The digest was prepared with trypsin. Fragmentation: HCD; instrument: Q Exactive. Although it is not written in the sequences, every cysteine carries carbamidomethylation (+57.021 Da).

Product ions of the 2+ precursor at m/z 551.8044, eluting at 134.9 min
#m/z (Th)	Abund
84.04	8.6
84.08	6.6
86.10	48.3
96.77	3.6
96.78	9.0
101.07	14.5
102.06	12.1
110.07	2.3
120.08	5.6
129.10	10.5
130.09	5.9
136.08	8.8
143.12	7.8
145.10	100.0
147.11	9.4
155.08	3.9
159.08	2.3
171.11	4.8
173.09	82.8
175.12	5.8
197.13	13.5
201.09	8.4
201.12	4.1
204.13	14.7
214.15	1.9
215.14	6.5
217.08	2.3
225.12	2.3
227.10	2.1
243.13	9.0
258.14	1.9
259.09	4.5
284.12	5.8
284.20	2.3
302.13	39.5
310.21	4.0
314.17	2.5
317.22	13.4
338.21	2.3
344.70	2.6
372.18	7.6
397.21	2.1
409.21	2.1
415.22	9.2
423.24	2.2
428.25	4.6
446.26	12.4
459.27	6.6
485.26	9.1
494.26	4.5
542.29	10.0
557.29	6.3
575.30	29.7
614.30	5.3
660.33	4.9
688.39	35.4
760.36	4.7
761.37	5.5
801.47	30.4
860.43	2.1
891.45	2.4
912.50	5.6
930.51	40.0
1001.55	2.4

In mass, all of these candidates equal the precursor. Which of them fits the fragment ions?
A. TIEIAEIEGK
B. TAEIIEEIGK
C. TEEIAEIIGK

B: TAEIIEEIGK.

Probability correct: 0.99
Peak identities: 145.10 -> a2 | 173.09 -> b2 | 86.10 -> Imm-L/I | 930.51 -> y8 | 302.13 -> b3 | 688.39 -> y6 | 801.47 -> y7 | 575.30 -> y5 | 204.13 -> y2 | 317.22 -> y3 | 446.26 -> y4 | 102.06 -> Imm-E | 129.10 -> y1-H2O | 147.11 -> y1 | 415.22 -> b4 | 485.26 -> int(EIIE) | 243.13 -> int(EI) | 84.04 -> Imm-E-H2O | 201.09 -> int(AE) | 143.12 -> int(IG-CO) | 372.18 -> int(IEE) | 84.08 -> Imm-K-NH3 | 215.14 -> int(EI-CO) | 557.29 -> y5-H2O | 130.09 -> y1-NH3 | 284.12 -> b3-H2O | 912.50 -> y8-H2O | 171.11 -> int(IG) | 428.25 -> y4-H2O | 259.09 -> int(EE) | 155.08 -> b2-H2O | 344.70 -> y6^2 | 314.17 -> int(AEI) | 1001.55 -> y9 | 225.12 -> int(EI-H2O) | 397.21 -> b4-H2O